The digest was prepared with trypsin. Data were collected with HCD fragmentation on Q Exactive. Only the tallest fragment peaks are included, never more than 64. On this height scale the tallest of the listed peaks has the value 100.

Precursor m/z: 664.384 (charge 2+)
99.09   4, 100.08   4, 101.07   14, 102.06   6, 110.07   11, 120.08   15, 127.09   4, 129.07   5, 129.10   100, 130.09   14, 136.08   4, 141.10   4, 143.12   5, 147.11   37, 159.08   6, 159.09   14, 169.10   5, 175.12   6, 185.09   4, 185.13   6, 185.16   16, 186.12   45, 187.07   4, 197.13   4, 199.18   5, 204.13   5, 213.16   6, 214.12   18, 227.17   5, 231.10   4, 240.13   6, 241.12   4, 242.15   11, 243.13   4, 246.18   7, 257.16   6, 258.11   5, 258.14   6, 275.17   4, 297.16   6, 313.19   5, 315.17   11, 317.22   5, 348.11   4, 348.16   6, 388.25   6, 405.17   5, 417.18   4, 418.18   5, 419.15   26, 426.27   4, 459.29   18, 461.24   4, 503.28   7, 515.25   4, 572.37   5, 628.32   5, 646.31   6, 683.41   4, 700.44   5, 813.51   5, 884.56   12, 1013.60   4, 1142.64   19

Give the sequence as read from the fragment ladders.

For the precursor at m/z 664.384 in charge state 2+, the neutral mass is 1326.753 Da.

From the C-terminus, the y series, with water plus one proton (19.018) as its origin:
y1 147.11: +128.09 = K
y2 275.17: +128.06 = Q
y3 388.25: +113.08 = L/I
y4 459.29: +71.04 = A
y5 572.37: +113.08 = L/I
y6 700.44: +128.07 = Q
y7 813.51: +113.07 = L/I
y8 884.56: +71.05 = A
y9 1013.60: +129.04 = E
y10 1142.64: +129.04 = E
From: last y ion; to: whole peptide (MH+); difference: 185.12 = a gap (could be G + K, in either order)

b series (read from the N-terminus; start 1.007, a proton):
b2 186.12: +185.11 = a gap (could be G + K, in either order)
b3 315.17: +129.05 = E
b5 515.25: +200.08 = a gap (could be A + E, in either order)
b6 628.32: +113.07 = L/I

These steps get as far as <gap 185.11>EEALQLALQK, leaving the gaps open. Each L may be isoleucine.

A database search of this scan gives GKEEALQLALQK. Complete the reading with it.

- GK: calculated 185.116, observed 185.11
The whole peptide comes to 1326.751 Da, against 1326.753 measured.

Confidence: 0.99
Fragment ions:
101.07,immonium Q
102.06,immonium E
129.10,y1-H2O
130.09,y1-NH3
147.11,y1
169.10,b2-NH3
186.12,b2
257.16,y2-H2O
258.14,y2-NH3
275.17,y2
297.16,b3-H2O
313.19,internal ALQ
315.17,b3
388.25,y3
459.29,y4
515.25,b5
572.37,y5
628.32,b6
683.41,y6-NH3
700.44,y6
813.51,y7
884.56,y8
1013.60,y9
1142.64,y10